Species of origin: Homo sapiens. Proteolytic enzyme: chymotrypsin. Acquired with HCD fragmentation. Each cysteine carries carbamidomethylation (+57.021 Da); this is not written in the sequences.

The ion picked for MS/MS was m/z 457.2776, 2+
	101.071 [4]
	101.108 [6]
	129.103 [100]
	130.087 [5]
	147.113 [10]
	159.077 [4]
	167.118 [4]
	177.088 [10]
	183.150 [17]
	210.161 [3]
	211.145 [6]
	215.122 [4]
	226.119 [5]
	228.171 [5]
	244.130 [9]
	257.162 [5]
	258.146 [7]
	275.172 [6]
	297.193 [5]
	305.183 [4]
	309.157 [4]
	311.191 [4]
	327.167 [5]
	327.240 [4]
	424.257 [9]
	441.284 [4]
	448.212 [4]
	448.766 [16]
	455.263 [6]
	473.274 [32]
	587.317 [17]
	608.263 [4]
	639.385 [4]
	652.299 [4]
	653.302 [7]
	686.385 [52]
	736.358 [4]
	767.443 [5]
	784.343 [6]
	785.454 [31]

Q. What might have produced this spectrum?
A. KVVNPTQK (confidence 99%)

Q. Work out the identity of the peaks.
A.
y1-H2O	129.103
y6	686.385
y4	473.274
y7	785.454
y5	587.317
parent-NH3^2+	448.766
y1	147.113
b4-NH3	424.257
y2-NH3	258.146
y2	275.172
y4-H2O	455.263
a1	101.108
b2-NH3	211.145
b2	228.171
int(PTQ)	327.167
y1-NH3	130.087
y2-H2O	257.162
b7	767.443
b4	441.284
b6	639.385
b6-H2O^2+	311.191
int(PTQ-H2O)	309.157
b3	327.240
immonium Q	101.071
b2-H2O	210.161

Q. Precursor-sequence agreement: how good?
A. A theoretical m/z of 457.2769 puts the error at +1.5 ppm.

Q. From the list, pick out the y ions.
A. y1, y2, y4, y5, y6 and y7.

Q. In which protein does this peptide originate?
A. Alpha-1-antitrypsin (SERPINA1, P01009), residues 411 to 418 (other genes whose proteins hold it: 1).